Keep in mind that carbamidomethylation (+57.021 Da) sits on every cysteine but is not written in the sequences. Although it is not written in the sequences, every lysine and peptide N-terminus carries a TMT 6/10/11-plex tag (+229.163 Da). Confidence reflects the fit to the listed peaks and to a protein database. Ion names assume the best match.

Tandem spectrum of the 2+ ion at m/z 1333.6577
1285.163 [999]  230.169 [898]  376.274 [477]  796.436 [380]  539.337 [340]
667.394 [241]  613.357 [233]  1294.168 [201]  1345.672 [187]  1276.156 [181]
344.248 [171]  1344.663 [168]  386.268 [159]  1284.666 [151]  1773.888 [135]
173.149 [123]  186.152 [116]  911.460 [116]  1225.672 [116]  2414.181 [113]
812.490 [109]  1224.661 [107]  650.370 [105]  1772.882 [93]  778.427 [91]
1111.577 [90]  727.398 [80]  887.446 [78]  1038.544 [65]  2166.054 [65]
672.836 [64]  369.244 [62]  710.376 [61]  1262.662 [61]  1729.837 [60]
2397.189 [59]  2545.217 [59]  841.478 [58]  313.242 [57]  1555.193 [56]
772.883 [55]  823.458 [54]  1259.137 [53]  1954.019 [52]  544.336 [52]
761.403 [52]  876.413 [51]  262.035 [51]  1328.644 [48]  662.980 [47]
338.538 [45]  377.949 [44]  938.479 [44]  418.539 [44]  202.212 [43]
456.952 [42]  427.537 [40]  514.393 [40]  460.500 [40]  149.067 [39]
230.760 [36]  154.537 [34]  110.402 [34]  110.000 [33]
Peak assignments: 376.27 y1 +K, 539.34 y2 +Y, 667.39 y3 +Q, 796.44 y4 +E, 911.46 y5 +D, 1111.58 y7 +SL, 1224.66 y8 +I, 386.27 b1 +R, 544.34 b3 +TG, 650.37 y3-17, 778.43 y4-18, 613.36 b4-18, 727.40 b5-18, 1344.66 b12-98, 672.84 b12-98^2, 1772.88 b16-98, 1284.67 precursor-98^2, 230.17 tag ion, 1225.67 y8 iso1, 1345.67 b12-98 iso1, 1773.89 b16-98 iso1
Best candidate: RTGSNISGASS[Phospho]DISLDEQYK (25%); alternatively RTGSNIS[Phospho]GASSDISLDEQYK (25%); alternatively RTGS[Phospho]NISGASSDISLDEQYK (20%); alternatively RTGSNISGAS[Phospho]SDISLDEQYK (20%)
Too few site-determining ions to place the modification firmly.
Neutral mass: 2665.301 Da

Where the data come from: Sampled organism(s): Homo sapiens. Proteolysis was carried out with trypsin. What were the spectra measured on? Q Exactive.